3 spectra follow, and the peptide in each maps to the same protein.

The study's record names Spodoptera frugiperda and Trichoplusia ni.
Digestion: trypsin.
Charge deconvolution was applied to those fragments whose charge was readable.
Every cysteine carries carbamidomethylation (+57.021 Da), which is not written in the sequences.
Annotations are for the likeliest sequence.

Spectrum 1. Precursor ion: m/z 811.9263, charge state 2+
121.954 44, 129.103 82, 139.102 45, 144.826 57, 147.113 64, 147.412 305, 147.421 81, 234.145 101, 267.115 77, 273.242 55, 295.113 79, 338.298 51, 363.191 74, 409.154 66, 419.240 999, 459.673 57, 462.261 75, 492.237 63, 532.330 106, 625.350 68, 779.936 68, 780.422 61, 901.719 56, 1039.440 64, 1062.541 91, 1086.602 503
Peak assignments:
y10 1086.602
y2 234.145
b9 1062.541
y1-H2O 129.103
b2 295.113
a2 267.115
y4 462.261
y3 363.191
precursor-CH4SO 2+ 779.936
b3 409.154
y1 147.113
Potential peptides:
  M(+15.99)FNKPDTIVVVESK 99%

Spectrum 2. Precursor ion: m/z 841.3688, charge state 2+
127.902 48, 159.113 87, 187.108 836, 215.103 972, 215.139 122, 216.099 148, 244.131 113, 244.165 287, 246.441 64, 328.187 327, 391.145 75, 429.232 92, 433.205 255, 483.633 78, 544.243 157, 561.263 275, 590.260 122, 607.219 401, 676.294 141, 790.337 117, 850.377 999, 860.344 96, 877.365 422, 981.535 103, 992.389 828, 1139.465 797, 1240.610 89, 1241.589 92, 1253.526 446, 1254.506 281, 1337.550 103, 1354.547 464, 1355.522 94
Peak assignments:
b2 215.103
a2 187.108
y9 992.389
y10 1139.465
y12 1354.547
y11 1253.526
y8 877.365
b3 328.187
y5 561.263
y4 433.205
y5-NH3 544.243
int(TN) 216.099
y6 676.294
int(LT) 215.139
y7 790.337
y2-H2O 244.131
y12-NH3 1337.550
y8-NH3 860.344
b4 429.232
Potential peptides:
  DVLTNFDSNDQGNDK 99%

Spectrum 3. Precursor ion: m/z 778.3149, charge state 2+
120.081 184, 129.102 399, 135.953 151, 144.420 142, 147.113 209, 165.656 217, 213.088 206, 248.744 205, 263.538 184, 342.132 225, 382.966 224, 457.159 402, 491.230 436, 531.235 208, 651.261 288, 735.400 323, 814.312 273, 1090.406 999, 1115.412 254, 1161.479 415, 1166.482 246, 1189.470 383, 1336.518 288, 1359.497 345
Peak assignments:
y4 491.230
int(PDED) 457.159
y1-H2O 129.102
y10 1359.497
y5 651.261
y6 814.312
y8 1115.412
int(PDE) 342.132
y1 147.113
Potential peptides:
  VPDEDWYCPSCK 99%

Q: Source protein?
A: RING-type E3 ubiquitin transferase (LOC113504135, A0A7E5WMW4, Trichoplusia ni).

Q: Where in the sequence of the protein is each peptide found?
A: MFNKPDTIVVVESK (7-20), DVLTNFDSNDQGNDK (163-177), VPDEDWYCPSCK (407-418).

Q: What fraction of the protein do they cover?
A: They cover 5% of the protein, 41 of its 841 residues.